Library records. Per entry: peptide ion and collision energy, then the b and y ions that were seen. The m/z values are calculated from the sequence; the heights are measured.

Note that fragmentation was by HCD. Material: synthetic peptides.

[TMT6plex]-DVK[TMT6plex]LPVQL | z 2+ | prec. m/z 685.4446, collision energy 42
{132.102, 5} <y1+>;
{260.160, 11} <y2+>;
{345.197, 48} <b1+>;
{444.266, 19} <b2+>;
{456.282, 11} <y4+>;
{457.807, 100} <b4++>;
{506.334, 35} <b5++>;
{555.868, 50} <b6++>;
{569.366, 3} <y5+>;
{619.897, 20} <b7++>;
{801.523, 26} <b3+>;
{914.608, 14} <b4+>;
{926.624, 6} <y6+>;
{1025.692, 4} <y7+>;
{1110.729, 3} <b6+>

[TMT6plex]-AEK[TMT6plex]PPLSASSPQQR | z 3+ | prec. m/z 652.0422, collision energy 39
{175.119, 67} <y1+>;
{301.207, 29} <b1+>;
{303.178, 8} <y2+>;
{394.258, 100} <b3++>;
{430.250, 50} <b2+>;
{442.784, 42} <b4++>;
{528.289, 21} <y4+>;
{547.852, 50} <b6++>;
{584.309, 21} <y11++>;
{591.368, 33} <b7++>;
{615.321, 8} <y5+>;
{626.887, 25} <b8++>;
{670.403, 29} <b9++>;
{702.353, 17} <y6+>;
{713.919, 33} <b10++>;
{762.938, 17} <y12++>;
{773.390, 12} <y7+>;
{787.508, 8} <b3+>;
{826.475, 8} <b12++>;
{827.460, 8} <y13++>;
{860.422, 33} <y8+>;
{890.504, 8} <b13++>;
{973.506, 4} <y9+>;
{1070.559, 17} <y10+>;
{1167.612, 38} <y11+>

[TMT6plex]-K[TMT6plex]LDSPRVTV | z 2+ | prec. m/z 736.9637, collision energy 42
{118.086, 2} <y1+>;
{219.134, 8} <y2+>;
{451.789, 10} <b4++>;
{474.303, 4} <y4+>;
{500.316, 3} <b5++>;
{571.356, 18} <y5+>;
{578.366, 17} <b6++>;
{587.428, 23} <b1+>;
{658.388, 100} <y6+>;
{678.424, 2} <b8++>;
{700.512, 7} <b2+>;
{773.415, 3} <y7+>;
{815.539, 52} <b3+>;
{886.499, 4} <y8+>;
{902.571, 6} <b4+>;
{999.624, 2} <b5+>;
{1155.725, 2} <b6+>